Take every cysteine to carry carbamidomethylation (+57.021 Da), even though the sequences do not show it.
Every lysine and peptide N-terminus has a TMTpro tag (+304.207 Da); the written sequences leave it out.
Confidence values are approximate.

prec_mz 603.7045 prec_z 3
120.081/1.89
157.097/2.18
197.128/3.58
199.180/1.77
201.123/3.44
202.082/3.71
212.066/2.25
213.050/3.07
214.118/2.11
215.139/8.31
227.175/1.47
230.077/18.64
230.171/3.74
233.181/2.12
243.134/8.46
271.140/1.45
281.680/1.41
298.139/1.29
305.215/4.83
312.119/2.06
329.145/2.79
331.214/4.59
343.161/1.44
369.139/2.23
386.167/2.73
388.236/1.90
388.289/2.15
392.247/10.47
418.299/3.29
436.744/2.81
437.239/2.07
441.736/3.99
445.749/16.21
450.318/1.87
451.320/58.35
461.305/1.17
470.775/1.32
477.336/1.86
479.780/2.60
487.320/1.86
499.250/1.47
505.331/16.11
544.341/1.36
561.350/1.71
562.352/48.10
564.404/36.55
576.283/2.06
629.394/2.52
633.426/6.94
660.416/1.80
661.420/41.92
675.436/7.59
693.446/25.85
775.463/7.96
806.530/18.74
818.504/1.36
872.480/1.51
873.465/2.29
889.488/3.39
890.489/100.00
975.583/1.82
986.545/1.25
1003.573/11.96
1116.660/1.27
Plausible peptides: {"SLGVNDILEIK": "confident, 99%"}
Modified residues: only the fixed ones
Formula: C69[13C]14H143N15[15N]4O24
Precursor error: +0.7 ppm
Backbone bonds with an ion: 10 of 10
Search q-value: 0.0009
Protein match: Cleavage and polyadenylation specificity factor subunit 6 (CPSF6, Q16630)
Location: 103-113
Precursor neutral mass: 1808.092 Da
Peptide ends: one end was not made by the enzyme
Order not fixed by the main ion series: none
Peak assignments: y1 451.320, y2 564.404, y3 693.446, y4 806.530, b1 392.247, b2 505.331, b3 562.352, b4 661.420, b5 775.463, b6 890.489, b7 1003.573, b8 1116.660, y3-H2O 675.436, b2-H2O 487.320, b3-H2O 544.341, b6-H2O 872.480, b6-NH3 873.465, b7-NH3 986.545, a2 477.336, a4 633.426, a7 975.583, internal GV 157.097, internal IL-CO 199.180, internal ND-CO 202.082, internal VN 214.118, internal LE-CO 215.139, internal IL 227.175, internal ND 230.077, internal LE 243.134, internal GVN 271.140, internal VND 329.145, internal NDI 343.161, internal GVND 386.167, cleaved tag 305.215

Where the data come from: The biological material was derived from Homo sapiens. Peptides were produced with trypsin as the protease. Fragmentation: HCD.